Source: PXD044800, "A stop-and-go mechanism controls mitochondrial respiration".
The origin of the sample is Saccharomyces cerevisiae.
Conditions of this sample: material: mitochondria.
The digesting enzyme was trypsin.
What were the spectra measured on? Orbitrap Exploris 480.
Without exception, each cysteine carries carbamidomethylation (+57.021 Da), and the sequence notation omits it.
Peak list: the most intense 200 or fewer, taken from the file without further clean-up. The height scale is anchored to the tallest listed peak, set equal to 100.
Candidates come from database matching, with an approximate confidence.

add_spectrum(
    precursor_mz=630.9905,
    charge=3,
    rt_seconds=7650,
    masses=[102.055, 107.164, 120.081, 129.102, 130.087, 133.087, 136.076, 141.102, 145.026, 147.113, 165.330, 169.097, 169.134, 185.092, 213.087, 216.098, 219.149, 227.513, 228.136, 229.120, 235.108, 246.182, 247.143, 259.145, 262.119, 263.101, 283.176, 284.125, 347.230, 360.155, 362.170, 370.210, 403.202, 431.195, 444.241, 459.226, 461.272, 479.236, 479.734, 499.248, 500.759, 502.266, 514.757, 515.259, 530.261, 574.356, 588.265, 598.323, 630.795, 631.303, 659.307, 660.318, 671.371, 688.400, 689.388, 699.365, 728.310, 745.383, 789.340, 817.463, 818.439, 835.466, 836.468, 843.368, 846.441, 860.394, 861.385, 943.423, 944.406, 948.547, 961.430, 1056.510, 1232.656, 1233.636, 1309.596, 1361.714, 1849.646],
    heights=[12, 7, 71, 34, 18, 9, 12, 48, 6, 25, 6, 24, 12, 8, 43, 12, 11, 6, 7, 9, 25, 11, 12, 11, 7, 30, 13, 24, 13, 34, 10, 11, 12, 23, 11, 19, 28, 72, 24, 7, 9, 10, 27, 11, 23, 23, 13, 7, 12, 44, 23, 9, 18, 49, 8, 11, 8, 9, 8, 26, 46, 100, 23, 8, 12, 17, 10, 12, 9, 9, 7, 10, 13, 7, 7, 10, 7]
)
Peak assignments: 147.113 -> y1, 246.182 -> y2, 347.230 -> y3, 461.272 -> y4, 574.356 -> y5, 688.400 -> y6, 835.466 -> y7, 948.547 -> y8, 1232.656 -> y11, 1361.714 -> y12, 169.097 -> b2, 284.125 -> b3, 431.195 -> b4, 530.261 -> b5, 659.307 -> b6, 860.394 -> b8, 943.423 -> b9, 1056.510 -> b10, 129.102 -> y1-H2O, 130.087 -> y1-NH3, 444.241 -> y4-NH3, 671.371 -> y6-NH3, 817.463 -> y7-H2O, 818.439 -> y7-NH3, 843.368 -> b8-NH3, 141.102 -> a2, 403.202 -> a4, 502.266 -> a5, 185.092 -> int(PD-CO), 213.087 -> int(PD), 216.098 -> int(NT), 219.149 -> int(FV-CO), 228.136 -> int(NL), 229.120 -> int(VE), 247.143 -> int(FV), 262.119 -> int(FN), 360.155 -> int(PDF), 362.170 -> int(DFV), 459.226 -> int(PDFV), 588.265 -> int(PDFVE), 102.055 -> imm E, 120.081 -> imm F, 836.468 -> y7 M+1
Putative peptide: APDFVESNT(-h2o)IFNLNTVK
Posterior probability: 0.55
Other possibilities: APDFVES(-h2o)NTIFNLNTVK, probability 0.30; another sequence or form, probability 0.15
Precursor neutral mass: 1889.950 Da